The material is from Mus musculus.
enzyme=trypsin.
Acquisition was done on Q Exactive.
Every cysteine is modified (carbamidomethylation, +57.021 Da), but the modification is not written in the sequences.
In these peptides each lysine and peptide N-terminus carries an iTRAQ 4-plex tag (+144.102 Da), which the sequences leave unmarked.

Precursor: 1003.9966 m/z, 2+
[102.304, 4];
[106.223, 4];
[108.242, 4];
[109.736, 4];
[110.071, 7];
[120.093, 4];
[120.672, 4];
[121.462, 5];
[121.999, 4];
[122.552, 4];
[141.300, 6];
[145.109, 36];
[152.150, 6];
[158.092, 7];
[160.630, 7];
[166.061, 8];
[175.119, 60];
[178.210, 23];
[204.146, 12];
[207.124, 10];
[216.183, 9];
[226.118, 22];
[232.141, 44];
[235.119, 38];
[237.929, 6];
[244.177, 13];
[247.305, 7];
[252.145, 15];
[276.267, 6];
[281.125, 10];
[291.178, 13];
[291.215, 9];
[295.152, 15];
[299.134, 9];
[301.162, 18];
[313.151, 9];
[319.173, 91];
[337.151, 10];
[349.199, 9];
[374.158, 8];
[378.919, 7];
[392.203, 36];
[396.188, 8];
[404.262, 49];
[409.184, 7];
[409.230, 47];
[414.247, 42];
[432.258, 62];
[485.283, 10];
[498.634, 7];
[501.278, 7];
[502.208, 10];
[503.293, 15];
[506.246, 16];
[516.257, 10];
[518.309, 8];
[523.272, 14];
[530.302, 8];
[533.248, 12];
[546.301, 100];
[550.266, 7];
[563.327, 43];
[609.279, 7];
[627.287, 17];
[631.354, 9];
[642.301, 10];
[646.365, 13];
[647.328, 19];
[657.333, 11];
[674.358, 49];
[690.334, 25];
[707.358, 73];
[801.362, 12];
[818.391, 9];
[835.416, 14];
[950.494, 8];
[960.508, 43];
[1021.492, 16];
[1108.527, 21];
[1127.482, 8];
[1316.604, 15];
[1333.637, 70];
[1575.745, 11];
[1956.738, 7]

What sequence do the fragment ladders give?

The precursor is at m/z 1003.9966, its charge is 2+, and its neutral mass is 2005.979 Da.

Stepping through the y ions from the C-terminus, beginning from water plus a proton (19.018):
y1 175.119: +156.101 = R
y3 409.230: +234.111 = maybe A + Y, or F + S, or H + P; order not shown
y4 523.272: +114.042 = N
y6 707.358: +184.086 = maybe P + S; order not shown
y7 835.416: +128.058 = Q
y8 1021.492: +186.076 = W
y9 1108.527: +87.035 = S
y11 1333.637: +225.110 = maybe P + Q; order not shown
y13 1575.745: +242.108 = maybe E + L/I, or N + Q; order not shown
The whole peptide (MH+) lies 431.24 above the last y ion, matching maybe M + R, or T + W, after taking off the terminal +144.10; order not shown

b ladder as read from the N-terminus, with a proton (1.007) as the base:
b1 232.141: +231.134 = S with the terminal +144.10
b2 319.173: +87.032 = S
b3 432.258: +113.085 = L/I
b4 546.301: +114.043 = N
b5 674.358: +128.057 = Q

Together the steps give SSLNQ[225.110]SWQ[184.086]N[234.111]R, with each open stretch written as its mass. Any L could be I.

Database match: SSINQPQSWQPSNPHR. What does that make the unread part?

225.110 Da is PQ, whose residues add up to 225.111.
184.086 Da is PS, whose residues add up to 184.085.
234.111 Da is PH, whose residues add up to 234.112.
Total: 2005.984 Da calculated, 2005.979 Da from the precursor.

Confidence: 0.99
Fragment ions:
m/z 110.071: immonium H
m/z 145.109: whole tag
m/z 158.092: y1-NH3
m/z 175.119: y1
m/z 204.146: a1
m/z 207.124: internal-PH-CO
m/z 226.118: internal-QP
m/z 232.141: b1
m/z 235.119: internal-PH
m/z 281.125: internal-PSN-H2O
m/z 291.178: a2
m/z 295.152: y2-NH3
m/z 299.134: internal-PSN
m/z 301.162: b2-H2O
m/z 313.151: internal-PQS
m/z 319.173: b2
m/z 392.203: y3-NH3
m/z 396.188: internal-PSNP
m/z 404.262: a3
m/z 409.230: y3
m/z 414.247: b3-H2O
m/z 432.258: b3
m/z 506.246: y4-NH3
m/z 523.272: y4
m/z 533.248: internal-PSNPH
m/z 546.301: b4
m/z 627.287: internal-PQSWQ
m/z 646.365: a5
m/z 657.333: b5-NH3
m/z 674.358: b5
m/z 690.334: y6-NH3
m/z 707.358: y6
m/z 818.391: y7-NH3
m/z 835.416: y7
m/z 1021.492: y8
m/z 1108.527: y9
m/z 1316.604: y11-NH3
m/z 1333.637: y11
m/z 1575.745: y13